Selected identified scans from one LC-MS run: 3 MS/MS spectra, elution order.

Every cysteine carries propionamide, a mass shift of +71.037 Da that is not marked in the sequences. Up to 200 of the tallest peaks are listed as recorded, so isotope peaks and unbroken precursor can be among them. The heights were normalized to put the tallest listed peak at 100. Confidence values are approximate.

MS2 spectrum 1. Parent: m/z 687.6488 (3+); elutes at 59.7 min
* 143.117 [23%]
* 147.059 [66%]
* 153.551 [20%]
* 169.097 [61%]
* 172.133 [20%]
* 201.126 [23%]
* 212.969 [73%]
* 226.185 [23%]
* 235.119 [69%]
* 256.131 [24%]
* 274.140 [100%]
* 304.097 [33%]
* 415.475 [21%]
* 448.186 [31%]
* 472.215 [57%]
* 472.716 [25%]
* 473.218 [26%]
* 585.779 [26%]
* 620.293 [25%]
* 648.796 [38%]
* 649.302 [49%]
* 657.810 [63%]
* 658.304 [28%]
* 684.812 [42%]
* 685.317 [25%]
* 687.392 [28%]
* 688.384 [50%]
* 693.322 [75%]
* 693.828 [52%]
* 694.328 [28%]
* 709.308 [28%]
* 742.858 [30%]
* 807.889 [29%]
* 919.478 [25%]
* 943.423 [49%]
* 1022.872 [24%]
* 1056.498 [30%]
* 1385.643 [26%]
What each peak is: 169.097 -> int PA | 235.119 -> b2 | 256.131 -> y3-18 | 274.140 -> y3 | 304.097 -> int EC | 448.186 -> y4 | 472.215 -> b8^2 | 472.716 -> b8^2 isotope | 473.218 -> b8^2 2nd isotope | 585.779 -> b10^2 | 620.293 -> b11-18^2 | 648.796 -> b12-18^2 | 649.302 -> b12-18^2 isotope | 657.810 -> b12^2 | 684.812 -> b13-17^2 | 685.317 -> b13-17^2 isotope | 693.322 -> b13^2 | 693.828 -> b13^2 isotope | 694.328 -> b13^2 2nd isotope | 742.858 -> b14^2 | 943.423 -> b8 | 1056.498 -> b9 | 1385.643 -> b13
Interpretation: HPHDIIDDINSGAVECPAS, almost certain, 99%

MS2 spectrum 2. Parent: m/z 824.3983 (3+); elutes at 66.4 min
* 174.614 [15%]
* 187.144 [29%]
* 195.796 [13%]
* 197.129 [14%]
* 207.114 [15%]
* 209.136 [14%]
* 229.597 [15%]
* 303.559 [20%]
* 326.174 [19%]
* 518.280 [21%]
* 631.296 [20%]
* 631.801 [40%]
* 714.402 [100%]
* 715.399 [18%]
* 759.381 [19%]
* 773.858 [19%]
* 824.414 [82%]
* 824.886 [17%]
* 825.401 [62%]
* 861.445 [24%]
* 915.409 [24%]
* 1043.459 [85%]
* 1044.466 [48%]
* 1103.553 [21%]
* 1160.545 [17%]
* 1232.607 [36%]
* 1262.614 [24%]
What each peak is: 197.129 -> int PV | 518.280 -> y4 | 714.402 -> y6 | 715.399 -> y6 isotope | 861.445 -> y7 | 915.409 -> b7 | 1043.459 -> b8 | 1044.466 -> b8 isotope | 1103.553 -> y9 | 1232.607 -> y10
Interpretation: VWAHYEEQPVEELM[Oxidation]PVLEEK, highly likely, 90%

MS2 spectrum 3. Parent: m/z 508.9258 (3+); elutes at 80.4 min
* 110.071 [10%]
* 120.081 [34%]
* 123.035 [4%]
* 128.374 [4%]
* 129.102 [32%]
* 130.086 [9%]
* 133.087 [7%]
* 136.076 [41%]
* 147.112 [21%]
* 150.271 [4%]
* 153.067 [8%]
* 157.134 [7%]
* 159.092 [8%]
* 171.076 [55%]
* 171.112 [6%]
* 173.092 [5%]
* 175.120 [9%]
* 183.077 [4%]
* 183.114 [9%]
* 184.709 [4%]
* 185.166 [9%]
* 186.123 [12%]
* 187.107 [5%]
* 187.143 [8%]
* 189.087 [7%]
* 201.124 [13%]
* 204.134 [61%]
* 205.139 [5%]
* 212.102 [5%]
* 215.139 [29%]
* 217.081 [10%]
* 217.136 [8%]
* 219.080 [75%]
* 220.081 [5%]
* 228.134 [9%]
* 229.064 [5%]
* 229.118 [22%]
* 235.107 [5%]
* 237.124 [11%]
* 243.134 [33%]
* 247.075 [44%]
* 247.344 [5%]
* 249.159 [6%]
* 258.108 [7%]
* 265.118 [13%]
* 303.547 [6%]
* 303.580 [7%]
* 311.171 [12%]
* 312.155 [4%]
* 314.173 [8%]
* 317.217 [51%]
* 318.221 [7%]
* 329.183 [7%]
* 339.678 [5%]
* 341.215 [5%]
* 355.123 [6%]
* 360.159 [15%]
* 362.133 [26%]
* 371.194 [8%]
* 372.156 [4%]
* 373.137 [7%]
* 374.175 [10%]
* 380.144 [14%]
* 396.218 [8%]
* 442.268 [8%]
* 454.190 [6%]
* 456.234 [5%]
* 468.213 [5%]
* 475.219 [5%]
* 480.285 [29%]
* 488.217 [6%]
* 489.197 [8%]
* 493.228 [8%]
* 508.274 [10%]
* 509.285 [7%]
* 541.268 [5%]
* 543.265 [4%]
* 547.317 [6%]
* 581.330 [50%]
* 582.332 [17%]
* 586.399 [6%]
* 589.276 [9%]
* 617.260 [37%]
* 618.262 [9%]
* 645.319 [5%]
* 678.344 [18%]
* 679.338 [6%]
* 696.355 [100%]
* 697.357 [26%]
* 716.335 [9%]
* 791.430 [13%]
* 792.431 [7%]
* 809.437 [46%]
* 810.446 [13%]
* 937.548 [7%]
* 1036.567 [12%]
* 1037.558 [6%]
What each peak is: 129.102 -> y1-18 | 130.086 -> y1-17 | 136.076 -> Imm-Y | 147.112 -> y1 | 171.112 -> int LG | 186.123 -> y2-18 | 187.107 -> y2-17 | 189.087 -> int DT-28 | 201.124 -> int LD-28 | 204.134 -> y2 | 205.139 -> y2 isotope | 215.139 -> int LE-28 | 217.081 -> int DT | 219.080 -> a2 | 220.081 -> a2 isotope | 228.134 -> int AGV | 229.064 -> b2-18 | 229.118 -> int LD | 237.124 -> int TY-28 | 243.134 -> int LE | 247.075 -> b2 | 258.108 -> int EAG | 265.118 -> int TY | 314.173 -> int LEA | 317.217 -> y3 | 318.221 -> y3 isotope | 339.678 -> y6-18^2 | 360.159 -> b3 | 362.133 -> int DTY-18 | 371.194 -> int LEAG | 374.175 -> int MLE | 380.144 -> int DTY | 396.218 -> y7-18^2 | 480.285 -> y4 | 489.197 -> b4 | 493.228 -> int LDTY | 581.330 -> y5 | 582.332 -> y5 isotope | 617.260 -> b6 | 618.262 -> b6 isotope | 678.344 -> y6-18 | 696.355 -> y6 | 697.357 -> y6 isotope | 716.335 -> b7 | 791.430 -> y7-18 | 792.431 -> y7-18 isotope | 809.437 -> y7 | 810.446 -> y7 isotope | 1036.567 -> y10
Interpretation: DMLEAGVLDTYLGK, almost certain, 99%

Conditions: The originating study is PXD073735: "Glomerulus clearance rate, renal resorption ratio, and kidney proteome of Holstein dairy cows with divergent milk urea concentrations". The specimen is from Bos taurus. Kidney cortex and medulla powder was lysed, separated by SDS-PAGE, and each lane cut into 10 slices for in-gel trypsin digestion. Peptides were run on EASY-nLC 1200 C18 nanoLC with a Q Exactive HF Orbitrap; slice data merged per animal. The sample: strain: German Holstein; material: kidney cortex and medulla; medium: total mixed ration, 15% crude protein. Proteins were subjected to digestion with trypsin. Instrument used: Q Exactive HF.